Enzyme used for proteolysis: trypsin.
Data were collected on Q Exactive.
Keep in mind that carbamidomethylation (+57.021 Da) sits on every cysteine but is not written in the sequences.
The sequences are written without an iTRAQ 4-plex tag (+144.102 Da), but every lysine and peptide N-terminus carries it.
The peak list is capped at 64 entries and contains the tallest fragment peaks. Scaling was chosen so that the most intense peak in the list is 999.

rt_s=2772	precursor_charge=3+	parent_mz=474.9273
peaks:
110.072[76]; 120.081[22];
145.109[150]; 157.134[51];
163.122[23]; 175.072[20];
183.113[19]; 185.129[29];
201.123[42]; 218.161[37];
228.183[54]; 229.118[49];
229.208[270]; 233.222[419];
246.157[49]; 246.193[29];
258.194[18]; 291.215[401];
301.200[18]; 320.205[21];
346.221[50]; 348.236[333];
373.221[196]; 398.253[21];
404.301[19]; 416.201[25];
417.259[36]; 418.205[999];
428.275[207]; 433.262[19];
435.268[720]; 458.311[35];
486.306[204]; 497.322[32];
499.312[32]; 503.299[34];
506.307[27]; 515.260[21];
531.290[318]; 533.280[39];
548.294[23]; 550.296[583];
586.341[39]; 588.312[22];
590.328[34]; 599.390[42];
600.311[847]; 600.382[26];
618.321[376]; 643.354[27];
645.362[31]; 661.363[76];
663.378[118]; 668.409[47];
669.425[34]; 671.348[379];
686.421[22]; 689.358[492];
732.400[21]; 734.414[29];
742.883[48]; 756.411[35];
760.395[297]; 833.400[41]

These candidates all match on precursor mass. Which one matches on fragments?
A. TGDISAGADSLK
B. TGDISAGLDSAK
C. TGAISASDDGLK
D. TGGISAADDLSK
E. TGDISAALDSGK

TGDISAALDSGK, option E. Count of matched b and y ions: 8 for A, 7 for B, 5 for C, 2 for D and 12 for E.

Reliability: 0.99
Annotation: 418.205 b3, 600.311 b5-H2O, 435.268 y3, 550.296 y4, 689.358 b6, 291.215 y1, 671.348 b6-H2O, 618.321 b5, 348.236 y2, 531.290 b4, 760.395 b7, 145.109 tag ion, 663.378 y5, 661.363 a6, 157.134 internal AL-CO, 229.118 internal DI, 246.157 b1, 201.123 internal IS, 218.161 a1, 417.259 y3-H2O, 590.328 a5, 185.129 internal AL, 734.414 y6, 732.400 a7, 183.113 internal IS-H2O
Another precursor seems to contribute: IDLLSM(ox)SAHK, 3+, precursor 473.60. Ions: 373.221 b2, 428.275 y2, 486.306 b3, 499.312 y3, 586.341 y4, 599.390 b4, 686.421 b5